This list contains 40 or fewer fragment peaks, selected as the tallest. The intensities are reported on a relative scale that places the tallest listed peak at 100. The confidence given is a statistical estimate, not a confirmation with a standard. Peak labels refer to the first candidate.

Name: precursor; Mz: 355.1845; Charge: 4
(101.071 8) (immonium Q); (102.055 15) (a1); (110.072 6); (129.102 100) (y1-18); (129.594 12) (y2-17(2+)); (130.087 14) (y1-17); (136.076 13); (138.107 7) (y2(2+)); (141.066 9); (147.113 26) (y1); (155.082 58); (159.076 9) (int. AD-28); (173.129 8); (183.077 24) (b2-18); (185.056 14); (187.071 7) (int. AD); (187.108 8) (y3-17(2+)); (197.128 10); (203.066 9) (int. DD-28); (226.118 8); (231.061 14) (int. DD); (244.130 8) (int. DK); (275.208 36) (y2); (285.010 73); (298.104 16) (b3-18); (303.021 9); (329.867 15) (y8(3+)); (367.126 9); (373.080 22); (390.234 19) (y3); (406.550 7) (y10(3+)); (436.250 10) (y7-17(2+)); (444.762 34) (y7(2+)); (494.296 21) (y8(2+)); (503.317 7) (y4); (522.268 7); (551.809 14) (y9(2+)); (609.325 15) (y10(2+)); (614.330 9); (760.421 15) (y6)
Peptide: EADDVKEQIDKK
Match confidence: 0.99
Molecular formula: C59H100N16O24 | Precursor error: -0.5 ppm | Explained intensity: 65% | Bonds covered: 9 of 11 | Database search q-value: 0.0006 | Neutral mass: 1416.709 Da | Residues the ladder does not order: E1-A2, E7-Q8

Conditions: Taxon: Mus musculus. Sample details: material: brain. The digesting enzyme was trypsin. MS used: Q Exactive.